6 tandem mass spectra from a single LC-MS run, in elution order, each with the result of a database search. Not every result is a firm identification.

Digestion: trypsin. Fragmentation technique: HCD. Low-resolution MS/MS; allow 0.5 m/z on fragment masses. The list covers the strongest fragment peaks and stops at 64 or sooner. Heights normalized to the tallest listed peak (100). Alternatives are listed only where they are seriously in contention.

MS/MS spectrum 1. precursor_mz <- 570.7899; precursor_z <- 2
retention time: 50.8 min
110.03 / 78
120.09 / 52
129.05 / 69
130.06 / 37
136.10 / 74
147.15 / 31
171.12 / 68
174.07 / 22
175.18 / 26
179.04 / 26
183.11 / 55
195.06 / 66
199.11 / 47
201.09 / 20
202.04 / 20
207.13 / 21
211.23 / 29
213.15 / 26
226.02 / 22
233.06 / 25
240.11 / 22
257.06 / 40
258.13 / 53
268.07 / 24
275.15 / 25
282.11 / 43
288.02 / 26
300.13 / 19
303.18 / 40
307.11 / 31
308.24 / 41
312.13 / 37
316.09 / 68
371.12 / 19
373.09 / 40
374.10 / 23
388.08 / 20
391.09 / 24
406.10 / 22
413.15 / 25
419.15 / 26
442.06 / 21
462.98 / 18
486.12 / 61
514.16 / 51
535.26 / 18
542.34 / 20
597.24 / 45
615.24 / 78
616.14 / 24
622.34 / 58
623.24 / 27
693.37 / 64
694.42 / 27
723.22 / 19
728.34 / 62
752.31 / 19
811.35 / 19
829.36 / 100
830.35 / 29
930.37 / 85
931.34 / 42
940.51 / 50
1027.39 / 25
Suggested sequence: LPTTLELGHC(+57.02) (confidence 99%)
Peak identities:
110.03 / 78 immonium H
120.09 / 52 n/a
129.05 / 69 n/a
130.06 / 37 n/a
136.10 / 74 n/a
147.15 / 31 n/a
171.12 / 68 n/a
174.07 / 22 n/a
175.18 / 26 n/a
179.04 / 26 y1
183.11 / 55 a2
195.06 / 66 n/a
199.11 / 47 n/a
201.09 / 20 n/a
202.04 / 20 n/a
207.13 / 21 n/a
211.23 / 29 b2
213.15 / 26 n/a
226.02 / 22 n/a
233.06 / 25 n/a
240.11 / 22 n/a
257.06 / 40 n/a
258.13 / 53 n/a
268.07 / 24 n/a
275.15 / 25 n/a
282.11 / 43 n/a
288.02 / 26 n/a
300.13 / 19 n/a
303.18 / 40 n/a
307.11 / 31 n/a
308.24 / 41 y5²⁺
312.13 / 37 b3
316.09 / 68 y2
371.12 / 19 n/a
373.09 / 40 y3
374.10 / 23 n/a
388.08 / 20 n/a
391.09 / 24 n/a
406.10 / 22 n/a
413.15 / 25 b4
419.15 / 26 n/a
442.06 / 21 n/a
462.98 / 18 n/a
486.12 / 61 y4
514.16 / 51 y9²⁺
535.26 / 18 n/a
542.34 / 20 n/a
597.24 / 45 n/a
615.24 / 78 y5
616.14 / 24 y5+i
622.34 / 58 n/a
623.24 / 27 n/a
693.37 / 64 n/a
694.42 / 27 n/a
723.22 / 19 n/a
728.34 / 62 y6
752.31 / 19 n/a
811.35 / 19 y7-H2O
829.36 / 100 y7
830.35 / 29 y7+i
930.37 / 85 y8
931.34 / 42 y8+i
940.51 / 50 n/a
1027.39 / 25 y9

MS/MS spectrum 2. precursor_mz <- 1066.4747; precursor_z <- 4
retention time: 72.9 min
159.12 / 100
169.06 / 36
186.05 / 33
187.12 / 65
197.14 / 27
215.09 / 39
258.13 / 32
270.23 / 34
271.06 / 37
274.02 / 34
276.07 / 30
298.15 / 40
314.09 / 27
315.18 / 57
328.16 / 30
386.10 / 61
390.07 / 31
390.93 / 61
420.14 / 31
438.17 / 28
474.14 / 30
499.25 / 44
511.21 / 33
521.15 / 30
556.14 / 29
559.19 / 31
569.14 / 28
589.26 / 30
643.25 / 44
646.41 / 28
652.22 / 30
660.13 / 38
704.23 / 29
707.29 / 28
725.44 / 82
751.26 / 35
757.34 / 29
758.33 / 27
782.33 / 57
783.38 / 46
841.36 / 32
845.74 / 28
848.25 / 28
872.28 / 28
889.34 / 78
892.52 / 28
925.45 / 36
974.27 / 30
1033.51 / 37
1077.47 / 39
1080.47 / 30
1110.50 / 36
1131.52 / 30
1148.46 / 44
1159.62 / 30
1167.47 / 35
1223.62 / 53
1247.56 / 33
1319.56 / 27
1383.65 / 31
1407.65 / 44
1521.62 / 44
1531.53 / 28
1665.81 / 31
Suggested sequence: DVWKPVPC(+57.02)QIC(+57.02)VC(+57.02)DNGNVLC(+57.02)DDVIC(+57.02)DELK(+57.02)DC(+57.02)PNAK (confidence 20%); DVWKPVPC(+57.02)QIC(+57.02)VC(+57.02)DNGNVLC(+57.02)DDVIC(+57.02)DELKD(+57.02)C(+57.02)PNAK (confidence 10%)
Peak identities for the first candidate:
159.12 / 100 immonium W
169.06 / 36 n/a
186.05 / 33 n/a
187.12 / 65 a2
197.14 / 27 b2-H2O
215.09 / 39 b2
258.13 / 32 n/a
270.23 / 34 n/a
271.06 / 37 n/a
274.02 / 34 n/a
276.07 / 30 n/a
298.15 / 40 n/a
314.09 / 27 y3-H2O or b5²⁺
315.18 / 57 n/a
328.16 / 30 n/a
386.10 / 61 n/a
390.07 / 31 n/a
390.93 / 61 n/a
420.14 / 31 n/a
438.17 / 28 n/a
474.14 / 30 n/a
499.25 / 44 n/a
511.21 / 33 b4-H2O
521.15 / 30 n/a
556.14 / 29 b9²⁺
559.19 / 31 n/a
569.14 / 28 n/a
589.26 / 30 y5
643.25 / 44 n/a
646.41 / 28 n/a
652.22 / 30 n/a
660.13 / 38 n/a
704.23 / 29 y6
707.29 / 28 b6-H2O
725.44 / 82 b6
751.26 / 35 n/a
757.34 / 29 n/a
758.33 / 27 n/a
782.33 / 57 n/a
783.38 / 46 n/a
841.36 / 32 n/a
845.74 / 28 n/a
848.25 / 28 n/a
872.28 / 28 y7-NH3
889.34 / 78 y7
892.52 / 28 n/a
925.45 / 36 n/a
974.27 / 30 n/a
1033.51 / 37 n/a
1077.47 / 39 n/a
1080.47 / 30 n/a
1110.50 / 36 b9
1131.52 / 30 y9
1148.46 / 44 n/a
1159.62 / 30 n/a
1167.47 / 35 n/a
1223.62 / 53 b10
1247.56 / 33 n/a
1319.56 / 27 n/a
1383.65 / 31 b11
1407.65 / 44 n/a
1521.62 / 44 n/a
1531.53 / 28 n/a
1665.81 / 31 n/a

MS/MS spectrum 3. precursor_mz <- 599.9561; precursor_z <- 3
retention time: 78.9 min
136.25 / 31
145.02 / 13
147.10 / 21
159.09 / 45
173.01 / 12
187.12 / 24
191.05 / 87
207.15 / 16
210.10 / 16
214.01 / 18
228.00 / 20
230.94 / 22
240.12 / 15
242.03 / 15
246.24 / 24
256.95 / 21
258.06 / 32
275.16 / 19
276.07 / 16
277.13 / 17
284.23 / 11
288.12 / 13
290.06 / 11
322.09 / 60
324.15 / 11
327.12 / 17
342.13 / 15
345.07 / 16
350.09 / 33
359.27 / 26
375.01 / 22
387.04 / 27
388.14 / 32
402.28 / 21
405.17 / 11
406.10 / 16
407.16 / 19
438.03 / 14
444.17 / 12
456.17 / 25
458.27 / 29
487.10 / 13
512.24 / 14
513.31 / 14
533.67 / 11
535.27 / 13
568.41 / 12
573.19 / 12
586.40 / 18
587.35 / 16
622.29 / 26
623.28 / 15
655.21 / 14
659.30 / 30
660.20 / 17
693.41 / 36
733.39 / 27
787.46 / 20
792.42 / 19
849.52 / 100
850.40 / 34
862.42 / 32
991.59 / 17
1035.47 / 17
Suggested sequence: N(+0.98)GDGEVSFEEFQVLVK (confidence 98%)
Peak identities:
136.25 / 31 n/a
145.02 / 13 a2
147.10 / 21 y1
159.09 / 45 n/a
173.01 / 12 b2
187.12 / 24 n/a
191.05 / 87 n/a
207.15 / 16 n/a
210.10 / 16 n/a
214.01 / 18 n/a
228.00 / 20 n/a
230.94 / 22 n/a
240.12 / 15 n/a
242.03 / 15 n/a
246.24 / 24 y2
256.95 / 21 n/a
258.06 / 32 n/a
275.16 / 19 n/a
276.07 / 16 n/a
277.13 / 17 n/a
284.23 / 11 n/a
288.12 / 13 b3
290.06 / 11 n/a
322.09 / 60 n/a
324.15 / 11 n/a
327.12 / 17 n/a
342.13 / 15 n/a
345.07 / 16 b4
350.09 / 33 n/a
359.27 / 26 y3
375.01 / 22 n/a
387.04 / 27 n/a
388.14 / 32 n/a
402.28 / 21 n/a
405.17 / 11 n/a
406.10 / 16 n/a
407.16 / 19 n/a
438.03 / 14 n/a
444.17 / 12 n/a
456.17 / 25 n/a
458.27 / 29 y4
487.10 / 13 n/a
512.24 / 14 n/a
513.31 / 14 n/a
533.67 / 11 b10²⁺
535.27 / 13 n/a
568.41 / 12 n/a
573.19 / 12 b6
586.40 / 18 y5
587.35 / 16 n/a
622.29 / 26 n/a
623.28 / 15 n/a
655.21 / 14 n/a
659.30 / 30 n/a
660.20 / 17 n/a
693.41 / 36 n/a
733.39 / 27 y6
787.46 / 20 n/a
792.42 / 19 n/a
849.52 / 100 n/a
850.40 / 34 n/a
862.42 / 32 y7
991.59 / 17 y8
1035.47 / 17 n/a

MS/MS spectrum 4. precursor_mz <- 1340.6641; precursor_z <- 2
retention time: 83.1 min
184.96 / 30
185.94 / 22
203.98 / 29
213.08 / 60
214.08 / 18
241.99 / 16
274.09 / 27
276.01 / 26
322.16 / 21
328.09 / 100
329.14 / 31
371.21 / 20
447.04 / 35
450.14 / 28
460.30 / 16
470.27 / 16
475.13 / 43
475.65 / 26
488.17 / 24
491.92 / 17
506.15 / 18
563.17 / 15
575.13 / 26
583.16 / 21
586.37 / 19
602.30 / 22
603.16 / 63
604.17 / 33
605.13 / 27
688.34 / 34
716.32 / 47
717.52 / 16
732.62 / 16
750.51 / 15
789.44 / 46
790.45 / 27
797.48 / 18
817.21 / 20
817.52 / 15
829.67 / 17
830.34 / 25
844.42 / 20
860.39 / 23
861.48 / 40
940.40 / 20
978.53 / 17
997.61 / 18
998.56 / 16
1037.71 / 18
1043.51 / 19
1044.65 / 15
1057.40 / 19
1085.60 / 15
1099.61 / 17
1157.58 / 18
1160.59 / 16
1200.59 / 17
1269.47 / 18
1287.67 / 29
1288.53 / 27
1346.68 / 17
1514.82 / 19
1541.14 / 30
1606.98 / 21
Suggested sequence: DPDFQILEDGSVYTTHAILLSSEK picked at isotope +2 (confidence 98%)
Peak identities:
184.96 / 30 a2
185.94 / 22 n/a
203.98 / 29 n/a
213.08 / 60 b2
214.08 / 18 n/a
241.99 / 16 n/a
274.09 / 27 n/a
276.01 / 26 y2
322.16 / 21 n/a
328.09 / 100 b3
329.14 / 31 n/a
371.21 / 20 n/a
447.04 / 35 n/a
450.14 / 28 y4
460.30 / 16 n/a
470.27 / 16 n/a
475.13 / 43 b4
475.65 / 26 n/a
488.17 / 24 n/a
491.92 / 17 n/a
506.15 / 18 n/a
563.17 / 15 y5
575.13 / 26 a5
583.16 / 21 n/a
586.37 / 19 n/a
602.30 / 22 n/a
603.16 / 63 b5
604.17 / 33 b5+i
605.13 / 27 n/a
688.34 / 34 a6
716.32 / 47 b6
717.52 / 16 b6+i
732.62 / 16 n/a
750.51 / 15 n/a
789.44 / 46 y7
790.45 / 27 y7+i
797.48 / 18 n/a
817.21 / 20 n/a
817.52 / 15 n/a
829.67 / 17 n/a
830.34 / 25 n/a
844.42 / 20 n/a
860.39 / 23 y8
861.48 / 40 n/a
940.40 / 20 b8-H2O
978.53 / 17 n/a
997.61 / 18 y9
998.56 / 16 n/a
1037.71 / 18 n/a
1043.51 / 19 n/a
1044.65 / 15 n/a
1057.40 / 19 n/a
1085.60 / 15 n/a
1099.61 / 17 n/a
1157.58 / 18 n/a
1160.59 / 16 n/a
1200.59 / 17 b11-NH3
1269.47 / 18 n/a
1287.67 / 29 n/a
1288.53 / 27 n/a
1346.68 / 17 n/a
1514.82 / 19 n/a
1541.14 / 30 n/a
1606.98 / 21 n/a

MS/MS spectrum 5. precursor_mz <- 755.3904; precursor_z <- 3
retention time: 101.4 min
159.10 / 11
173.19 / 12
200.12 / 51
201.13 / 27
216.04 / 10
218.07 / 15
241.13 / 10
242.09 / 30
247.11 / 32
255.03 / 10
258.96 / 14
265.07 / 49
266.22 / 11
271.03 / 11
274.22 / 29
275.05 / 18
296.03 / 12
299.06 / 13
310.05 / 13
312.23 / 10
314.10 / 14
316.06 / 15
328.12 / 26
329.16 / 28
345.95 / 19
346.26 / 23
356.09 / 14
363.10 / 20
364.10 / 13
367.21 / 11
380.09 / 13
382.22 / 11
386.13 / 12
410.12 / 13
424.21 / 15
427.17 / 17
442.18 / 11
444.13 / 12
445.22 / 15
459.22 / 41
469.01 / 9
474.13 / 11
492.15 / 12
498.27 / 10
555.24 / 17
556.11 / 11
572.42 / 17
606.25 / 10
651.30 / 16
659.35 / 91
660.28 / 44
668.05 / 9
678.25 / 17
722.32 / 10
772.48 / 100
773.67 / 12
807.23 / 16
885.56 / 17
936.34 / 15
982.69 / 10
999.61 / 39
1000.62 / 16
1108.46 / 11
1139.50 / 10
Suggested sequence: EYAQWEEATRN(+0.98)LLSLLQAK (confidence 90%)
Peak identities:
159.10 / 11 immonium W
173.19 / 12 n/a
200.12 / 51 y2-H2O
201.13 / 27 n/a
216.04 / 10 n/a
218.07 / 15 y2
241.13 / 10 n/a
242.09 / 30 n/a
247.11 / 32 n/a
255.03 / 10 n/a
258.96 / 14 n/a
265.07 / 49 a2
266.22 / 11 n/a
271.03 / 11 n/a
274.22 / 29 n/a
275.05 / 18 n/a
296.03 / 12 n/a
299.06 / 13 n/a
310.05 / 13 n/a
312.23 / 10 n/a
314.10 / 14 n/a
316.06 / 15 n/a
328.12 / 26 n/a
329.16 / 28 y3-NH3
345.95 / 19 n/a
346.26 / 23 y3
356.09 / 14 n/a
363.10 / 20 n/a
364.10 / 13 n/a
367.21 / 11 n/a
380.09 / 13 n/a
382.22 / 11 n/a
386.13 / 12 n/a
410.12 / 13 n/a
424.21 / 15 n/a
427.17 / 17 n/a
442.18 / 11 n/a
444.13 / 12 n/a
445.22 / 15 n/a
459.22 / 41 y4
469.01 / 9 n/a
474.13 / 11 b4-H2O
492.15 / 12 b4
498.27 / 10 n/a
555.24 / 17 n/a
556.11 / 11 n/a
572.42 / 17 y5
606.25 / 10 n/a
651.30 / 16 n/a
659.35 / 91 y6
660.28 / 44 y6+i
668.05 / 9 n/a
678.25 / 17 b5
722.32 / 10 n/a
772.48 / 100 y7
773.67 / 12 y7+i
807.23 / 16 b6
885.56 / 17 y8
936.34 / 15 b7
982.69 / 10 n/a
999.61 / 39 n/a
1000.62 / 16 n/a
1108.46 / 11 b9
1139.50 / 10 n/a

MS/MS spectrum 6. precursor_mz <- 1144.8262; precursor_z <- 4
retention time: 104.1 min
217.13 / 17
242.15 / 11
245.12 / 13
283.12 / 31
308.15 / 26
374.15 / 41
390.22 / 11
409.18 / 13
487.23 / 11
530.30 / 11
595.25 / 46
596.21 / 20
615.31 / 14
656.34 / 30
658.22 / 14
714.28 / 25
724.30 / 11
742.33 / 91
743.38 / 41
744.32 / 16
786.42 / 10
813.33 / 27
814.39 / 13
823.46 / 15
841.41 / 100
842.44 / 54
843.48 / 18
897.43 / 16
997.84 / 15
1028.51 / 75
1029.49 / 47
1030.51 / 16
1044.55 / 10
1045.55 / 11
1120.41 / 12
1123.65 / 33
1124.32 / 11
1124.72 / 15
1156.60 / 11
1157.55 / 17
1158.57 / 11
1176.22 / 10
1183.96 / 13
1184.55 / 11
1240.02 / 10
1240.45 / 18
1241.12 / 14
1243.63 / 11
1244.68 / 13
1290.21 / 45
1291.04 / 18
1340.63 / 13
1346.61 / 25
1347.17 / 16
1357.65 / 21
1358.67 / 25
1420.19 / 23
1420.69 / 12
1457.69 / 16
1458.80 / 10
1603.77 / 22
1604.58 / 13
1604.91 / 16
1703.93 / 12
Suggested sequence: VRTDAFMPGQSFELRFLVLENEYQVFVN(+0.98)SKPIC(+57.02)QFAHR picked at isotope +2 (confidence 55%); VRTDAFMPGQSFELRFLVLEN(+0.98)EYQVFVNSKPIC(+57.02)QFAHR picked at isotope +2 (confidence 25%)
Peak identities for the first candidate:
217.13 / 17 n/a
242.15 / 11 n/a
245.12 / 13 n/a
283.12 / 31 n/a
308.15 / 26 n/a
374.15 / 41 n/a
390.22 / 11 n/a
409.18 / 13 n/a
487.23 / 11 n/a
530.30 / 11 y4
595.25 / 46 n/a
596.21 / 20 n/a
615.31 / 14 n/a
656.34 / 30 n/a
658.22 / 14 y5
714.28 / 25 n/a
724.30 / 11 n/a
742.33 / 91 n/a
743.38 / 41 n/a
744.32 / 16 n/a
786.42 / 10 n/a
813.33 / 27 n/a
814.39 / 13 n/a
823.46 / 15 n/a
841.41 / 100 n/a
842.44 / 54 n/a
843.48 / 18 n/a
897.43 / 16 n/a
997.84 / 15 n/a
1028.51 / 75 y8
1029.49 / 47 y8+i
1030.51 / 16 n/a
1044.55 / 10 n/a
1045.55 / 11 n/a
1120.41 / 12 n/a
1123.65 / 33 n/a
1124.32 / 11 n/a
1124.72 / 15 n/a
1156.60 / 11 y9
1157.55 / 17 n/a
1158.57 / 11 n/a
1176.22 / 10 n/a
1183.96 / 13 y19²⁺
1184.55 / 11 n/a
1240.02 / 10 n/a
1240.45 / 18 y20²⁺
1241.12 / 14 n/a
1243.63 / 11 y10
1244.68 / 13 n/a
1290.21 / 45 y21²⁺
1291.04 / 18 n/a
1340.63 / 13 y11-H2O
1346.61 / 25 y22²⁺
1347.17 / 16 n/a
1357.65 / 21 n/a
1358.67 / 25 y11
1420.19 / 23 y23²⁺
1420.69 / 12 n/a
1457.69 / 16 y12
1458.80 / 10 y12+i
1603.77 / 22 n/a
1604.58 / 13 n/a
1604.91 / 16 n/a
1703.93 / 12 y14